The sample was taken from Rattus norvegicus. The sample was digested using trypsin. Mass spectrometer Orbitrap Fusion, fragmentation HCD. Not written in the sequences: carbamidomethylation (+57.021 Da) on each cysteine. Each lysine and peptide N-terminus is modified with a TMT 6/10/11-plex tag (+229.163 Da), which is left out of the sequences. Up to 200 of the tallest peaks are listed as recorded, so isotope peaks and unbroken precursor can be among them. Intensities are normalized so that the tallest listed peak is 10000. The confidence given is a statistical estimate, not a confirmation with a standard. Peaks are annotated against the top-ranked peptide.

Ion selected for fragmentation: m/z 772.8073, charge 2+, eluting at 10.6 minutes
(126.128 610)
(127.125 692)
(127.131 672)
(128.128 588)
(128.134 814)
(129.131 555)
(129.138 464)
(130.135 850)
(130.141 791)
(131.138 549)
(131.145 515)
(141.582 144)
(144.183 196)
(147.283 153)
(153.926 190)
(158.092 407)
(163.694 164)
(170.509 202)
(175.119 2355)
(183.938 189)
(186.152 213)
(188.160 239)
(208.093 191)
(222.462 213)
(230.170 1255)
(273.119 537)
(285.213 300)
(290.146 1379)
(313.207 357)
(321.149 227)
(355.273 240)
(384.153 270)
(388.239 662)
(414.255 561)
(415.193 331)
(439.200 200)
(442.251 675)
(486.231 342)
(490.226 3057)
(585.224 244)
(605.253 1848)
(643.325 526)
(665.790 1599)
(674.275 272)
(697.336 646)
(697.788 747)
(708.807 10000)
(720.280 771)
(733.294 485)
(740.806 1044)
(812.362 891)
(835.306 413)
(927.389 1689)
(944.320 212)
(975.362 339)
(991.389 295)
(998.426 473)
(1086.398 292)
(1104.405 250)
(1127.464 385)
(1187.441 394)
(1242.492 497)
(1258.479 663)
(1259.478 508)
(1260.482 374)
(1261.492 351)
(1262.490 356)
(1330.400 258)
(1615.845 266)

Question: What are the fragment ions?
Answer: 126.13 is reporter ion | 127.13 is reporter ion | 127.13 is reporter ion | 128.13 is reporter ion | 128.13 is reporter ion | 129.13 is reporter ion | 129.14 is reporter ion | 130.14 is reporter ion | 130.14 is reporter ion | 131.14 is reporter ion | 131.15 is reporter ion | 158.09 is y1-17 | 175.12 is y1 | 230.17 is intact tag | 273.12 is y2-17 | 290.15 is y2 | 442.25 is b2-64 | 490.23 is y4 | 605.25 is y5 | 720.28 is y6 | 740.81 is p-64^2+ | 835.31 is y7 | 975.36 is y9-64 | 991.39 is b7-64 | 1104.41 is y10-64

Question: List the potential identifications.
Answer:
- M[Oxidation]EGM[Oxidation]DDDAEDR, 99%